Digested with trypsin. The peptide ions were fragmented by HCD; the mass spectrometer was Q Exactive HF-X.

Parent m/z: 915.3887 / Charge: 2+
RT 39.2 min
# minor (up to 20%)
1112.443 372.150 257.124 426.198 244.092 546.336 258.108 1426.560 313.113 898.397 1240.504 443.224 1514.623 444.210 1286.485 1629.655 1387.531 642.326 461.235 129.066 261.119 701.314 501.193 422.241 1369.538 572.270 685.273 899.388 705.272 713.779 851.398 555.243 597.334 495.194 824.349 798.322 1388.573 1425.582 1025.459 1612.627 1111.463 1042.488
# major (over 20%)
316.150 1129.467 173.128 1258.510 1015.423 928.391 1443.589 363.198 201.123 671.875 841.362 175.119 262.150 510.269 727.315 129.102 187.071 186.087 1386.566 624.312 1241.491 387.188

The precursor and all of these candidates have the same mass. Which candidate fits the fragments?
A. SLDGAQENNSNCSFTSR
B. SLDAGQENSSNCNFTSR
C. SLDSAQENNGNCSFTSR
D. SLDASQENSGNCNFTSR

B. b and y ions matched to peaks: 15 for A, 21 for B, 8 for C and 14 for D.

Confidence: confident
Explained peaks: 129.07 int AG | 173.13 a2 | 175.12 y1 | 186.09 int GQ | 187.07 int DA | 201.12 b2 | 244.09 int EN | 257.12 int AGQ | 258.11 int QE | 262.15 y2 | 316.15 b3 | 363.20 y3 | 372.15 int QEN | 387.19 b4 | 426.20 b5-H2O | 444.21 b5 | 510.27 y4 | 555.24 b6-NH3 | 572.27 b6 | 624.31 y5 | 685.27 y12-NH3²⁺ | 701.31 b7 | 713.78 y13-NH3²⁺ | 727.32 y6 | 798.32 b8-NH3 | 841.36 y7 | 928.39 y8 | 1015.42 y9 | 1111.46 y10-H2O | 1112.44 y10-NH3 | 1129.47 y10 | 1240.50 y11-H2O | 1241.49 y11-NH3 | 1258.51 y11 | 1369.54 y12-NH3 | 1386.57 y12 | 1425.58 y13-H2O | 1426.56 y13-NH3 | 1443.59 y13 | 1514.62 y14 | 1612.63 y15-NH3 | 1629.66 y15